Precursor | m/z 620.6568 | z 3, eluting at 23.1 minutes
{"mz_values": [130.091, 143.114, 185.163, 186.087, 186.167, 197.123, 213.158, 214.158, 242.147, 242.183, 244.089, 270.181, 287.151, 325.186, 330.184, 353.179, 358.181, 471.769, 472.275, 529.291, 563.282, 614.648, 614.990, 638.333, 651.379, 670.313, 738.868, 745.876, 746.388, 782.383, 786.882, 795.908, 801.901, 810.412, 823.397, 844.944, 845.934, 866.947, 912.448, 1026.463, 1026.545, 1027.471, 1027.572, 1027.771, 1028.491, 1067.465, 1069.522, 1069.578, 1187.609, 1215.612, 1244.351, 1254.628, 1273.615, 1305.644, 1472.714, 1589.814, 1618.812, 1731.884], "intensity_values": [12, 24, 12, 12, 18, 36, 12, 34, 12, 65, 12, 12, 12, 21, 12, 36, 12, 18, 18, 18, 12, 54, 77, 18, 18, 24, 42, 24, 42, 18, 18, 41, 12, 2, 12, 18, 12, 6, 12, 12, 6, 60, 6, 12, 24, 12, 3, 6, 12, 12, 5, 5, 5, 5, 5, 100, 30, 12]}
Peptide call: QIGAANTFDYKVYIEK [strong, 90%]
PTMs: none
Molecular formula: C86H130N20O26
Monoisotopic mass: 1858.9465 Da
Error: +1.1 ppm
Backbone bonds with an ion: 6 of 15
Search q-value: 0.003
Stretches of unproven order: G3-A4, A5-F8, Y10-K11, V12-K16
Fragment annotation: 214.16 = a2, 242.15 = b2, 353.18 = b4-NH3, 471.77 = y7²⁺, 529.29 = y8²⁺, 614.65 = prec-H2O³⁺, 614.99 = prec-NH3³⁺, 638.33 = b7-H2O, 651.38 = y5, 745.88 = y12²⁺, 1187.61 = y9-NH3, 1472.71 = y12-H2O, 1618.81 = y14, 1731.88 = y15

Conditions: The peptides come from proteins digested with trypsin. The instrument was TripleTOF 6600+.